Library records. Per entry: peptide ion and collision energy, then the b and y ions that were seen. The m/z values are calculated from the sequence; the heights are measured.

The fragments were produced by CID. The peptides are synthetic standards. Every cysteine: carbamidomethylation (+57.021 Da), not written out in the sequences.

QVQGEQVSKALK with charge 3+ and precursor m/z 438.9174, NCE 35
273.6841	4	y5++
323.2183	7	y6++
387.2476	25	y7++
451.7689	4	y8++
480.2797	100	y9++
544.3090	32	y10++
546.3610	11	y5
584.8196	7	b11++
593.8431	4	y11++
645.4294	7	y6

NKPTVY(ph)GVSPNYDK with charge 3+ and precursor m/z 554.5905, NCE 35
243.1452	5	b2
262.1397	5	y2
318.6530	30	y5++
340.1979	1	b3
362.1690	57	y6++
392.1755	7	b6++
411.7032	3	y7++
420.6862	10	b7++
425.2031	6	y3
440.2140	11	y8++
441.2456	6	b4
470.2204	53	b8++
513.7365	52	b9++
539.2460	9	y4
540.3140	18	b5
562.2628	3	b10++
611.2630	2	y10++
619.2843	5	b11++
636.2988	70	y5
661.7869	2	y11++
700.8159	5	b12++
710.3132	20	y12++
723.3308	100	y6
758.3294	5	b13++
774.3607	5	y13++
783.3437	10	b6
822.3992	4	y7
840.3652	27	b7
879.4207	8	y8
939.4335	20	b8
1026.4656	7	b9
1122.4503	1	y9
1123.5183	1	b10

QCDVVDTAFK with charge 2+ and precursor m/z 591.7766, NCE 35
289.0965	4	b2
294.1812	5	y2
365.2183	5	y3
404.1234	1	b3
466.2660	19	y4
503.1919	3	b4
527.7473	1	y9++
581.2930	65	y5
680.3614	100	y6
717.2872	4	b6
779.4298	9	y7
894.4567	22	y8
1036.4404	1	b9
1054.4874	2	y9

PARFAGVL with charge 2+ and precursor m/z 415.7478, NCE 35
132.1019	18	y1
169.0972	2	b2
231.1703	5	y2
272.1555	6	b5++
288.1918	3	y3
300.6663	10	b6++
325.1983	7	b3
350.2005	100	b7++
359.2289	4	y4
472.2667	4	b4
506.2973	2	y5
543.3038	13	b5
600.3253	41	b6
662.3984	7	y6
699.3937	99	b7
733.4355	5	y7

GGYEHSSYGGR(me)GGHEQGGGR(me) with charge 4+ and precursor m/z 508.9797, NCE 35
189.1346	2	y1
244.6324	2	y5++
246.1561	6	y2
278.1135	7	b3
303.1775	8	y3
309.1537	6	y6++
316.1272	1	b6++
346.8445	2	y10+++
360.1990	71	y4
365.8516	2	y11+++
377.6832	1	y7++
384.8587	5	y12+++
389.1722	2	b11+++
407.1561	42	b4
427.1865	7	b13+++
439.2132	6	y13+++
441.1748	1	b8++
468.2239	20	y14+++
469.6856	5	b9++
472.8728	18	b14+++
488.2576	27	y5
497.2346	98	y15+++
515.8870	13	b15+++
542.9208	100	y16+++
544.2150	20	b5
548.2737	3	y11++
558.5732	51	b16+++
576.7845	17	y12++
577.5804	7	b17+++
583.2547	3	b11++
585.9351	22	y17+++
611.7654	2	b12++
615.5947	3	b19+++
617.3002	8	y6
631.2471	6	b6
640.2762	19	b13++
658.3162	6	y13++
659.2966	4	y19+++
701.8322	11	y14++
708.8056	76	b14++
718.2791	3	b7
745.3482	15	y15++
773.3269	15	b15++
881.3424	1	b8

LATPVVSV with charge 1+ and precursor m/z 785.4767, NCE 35
286.1761	1	b3
304.1867	3	y3
383.2289	5	b4
482.2973	24	b5
500.3079	100	y5
581.3657	92	b6
601.3555	27	y6
668.3978	31	b7

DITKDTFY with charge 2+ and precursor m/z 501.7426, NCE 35
182.0812	32	y1
229.1183	29	b2
329.1496	5	y2
330.1660	5	b3
387.6871	1	y6++
411.2056	7	b7++
430.1973	1	y3
458.2609	2	b4
545.2242	2	y4
673.3192	9	y5
674.3356	8	b6
774.3668	100	y6
821.4039	67	b7

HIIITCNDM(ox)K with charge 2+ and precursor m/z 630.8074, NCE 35
251.1503	36	b2
294.1482	18	y2
342.1280	1	y5++
364.2343	13	b3
392.6518	2	y6++
409.1751	2	y3
449.1939	3	y7++
477.3184	12	b4
484.2369	3	b8++
505.7359	2	y8++
523.2181	4	y4
557.7546	2	b9++
562.2780	4	y9++
578.3661	7	b5
683.2487	6	y5
738.3967	3	b6
784.2964	21	y6
852.4396	3	b7
897.3805	32	y7
967.4666	31	b8
1010.4645	100	y8
1114.5020	4	b9
1123.5486	11	y9

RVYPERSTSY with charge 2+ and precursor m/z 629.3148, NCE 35
182.0812	6	y1
256.1768	7	b2
269.1132	23	y2
323.1714	3	b5++
370.1609	3	y3
401.2219	59	b6++
419.2401	64	b3
420.1983	16	y7++
444.7379	19	b7++
457.1929	14	y4
495.2618	14	b8++
501.7300	7	y8++
516.2929	16	b4
538.7778	100	b9++
551.2642	3	y9++
613.2940	75	y5
645.3355	88	b5
742.3366	9	y6
801.4366	6	b6
839.3893	77	y7
1002.4527	67	y8
1101.5211	65	y9

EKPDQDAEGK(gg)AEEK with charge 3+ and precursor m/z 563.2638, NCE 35
258.1448	9	b2
276.1554	13	y2
359.6901	6	y5++
388.2009	21	y6++
405.1980	8	y3
452.7222	8	y7++
457.1985	2	b8++
470.2245	4	b4
476.2351	25	y4
488.2407	30	y8++
545.7542	20	y9++
598.2831	10	b5
606.7782	5	b10++
609.7835	6	y10++
642.2968	4	b11++
667.2969	3	y11++
706.8181	29	b12++
713.3101	6	b6
715.8234	100	y12++
718.3730	7	y5
771.3394	11	b13++
775.3945	27	y6
779.8708	2	y13++
784.3472	3	b7
904.4371	9	y7
913.3898	3	b8
970.4113	2	b9
975.4742	2	y8